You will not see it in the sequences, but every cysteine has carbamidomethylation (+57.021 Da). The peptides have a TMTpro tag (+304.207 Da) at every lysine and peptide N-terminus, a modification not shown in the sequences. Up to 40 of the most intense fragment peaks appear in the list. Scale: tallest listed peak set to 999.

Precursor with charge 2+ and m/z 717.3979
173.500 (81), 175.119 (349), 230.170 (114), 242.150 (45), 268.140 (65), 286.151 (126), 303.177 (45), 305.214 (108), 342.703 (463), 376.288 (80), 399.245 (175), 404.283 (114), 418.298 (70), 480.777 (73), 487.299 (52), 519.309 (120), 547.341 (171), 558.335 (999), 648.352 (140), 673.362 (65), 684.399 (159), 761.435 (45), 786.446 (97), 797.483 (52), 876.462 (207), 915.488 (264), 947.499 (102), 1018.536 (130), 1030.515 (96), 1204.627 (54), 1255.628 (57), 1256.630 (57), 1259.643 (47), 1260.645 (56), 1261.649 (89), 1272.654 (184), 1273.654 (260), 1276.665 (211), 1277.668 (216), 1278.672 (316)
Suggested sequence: VDEIDAAIQR
ID confidence: 0.99
Chemical formula: C55[13C]7H105N15[15N]2O21; Theoretical neutral mass: 1432.7846 Da; Precursor error: -2.4 ppm; Matched intensity: 52%; Protein match: Microtubule-actin cross-linking factor 1 (Macf1, D3ZHV2); Protein positions: 3705-3714; Taxon: Rattus norvegicus; Observed mass: 1432.781 Da; Stretches of unproven order: none
Interpreted peaks: 175.119: y1, 303.177: y2, 487.299: y4, 558.335: y5, 673.362: y6, 786.446: y7, 915.488: y8, 1030.515: y9, 404.283: b1, 519.309: b2, 648.352: b3, 761.435: b4, 876.462: b5, 947.499: b6, 1018.536: b7, 286.151: y2-NH3, 376.288: a1, 242.150: int(IQ), 305.214: intact tag

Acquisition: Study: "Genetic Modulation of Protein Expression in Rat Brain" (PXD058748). Source species: Rattus norvegicus. Sample details: material: whole brain. The sample was digested using trypsin. Fragmentation by HCD; spectra measured on Orbitrap Fusion.